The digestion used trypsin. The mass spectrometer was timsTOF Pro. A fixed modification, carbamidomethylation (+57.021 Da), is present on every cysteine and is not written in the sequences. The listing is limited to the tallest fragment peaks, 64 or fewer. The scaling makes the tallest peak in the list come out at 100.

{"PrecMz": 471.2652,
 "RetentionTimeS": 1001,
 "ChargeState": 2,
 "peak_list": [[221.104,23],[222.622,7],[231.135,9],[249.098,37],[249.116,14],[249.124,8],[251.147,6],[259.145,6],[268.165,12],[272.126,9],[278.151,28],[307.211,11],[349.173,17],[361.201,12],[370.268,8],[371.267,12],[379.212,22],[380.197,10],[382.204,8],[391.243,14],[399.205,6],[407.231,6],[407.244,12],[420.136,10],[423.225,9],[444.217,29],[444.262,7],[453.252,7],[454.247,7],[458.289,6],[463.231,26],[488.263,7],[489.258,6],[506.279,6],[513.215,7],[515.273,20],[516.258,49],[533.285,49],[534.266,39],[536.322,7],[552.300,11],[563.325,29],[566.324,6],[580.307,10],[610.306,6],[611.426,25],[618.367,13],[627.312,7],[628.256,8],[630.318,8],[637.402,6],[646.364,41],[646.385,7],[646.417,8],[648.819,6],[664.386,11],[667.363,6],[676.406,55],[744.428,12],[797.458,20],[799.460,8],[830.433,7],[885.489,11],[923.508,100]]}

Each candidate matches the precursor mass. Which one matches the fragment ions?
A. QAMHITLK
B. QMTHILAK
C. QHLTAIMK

Answer C: QHLTAIMK.

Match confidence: 99%
Interpreted peaks:
249.098: b2-NH3
278.151: y2
361.201: b3-H2O
379.212: b3
391.243: y3
407.231: y7^2
463.231: b4-NH3
533.285: b5-H2O
534.266: b5-NH3
563.325: y5
646.364: b6-H2O
664.386: b6
676.406: y6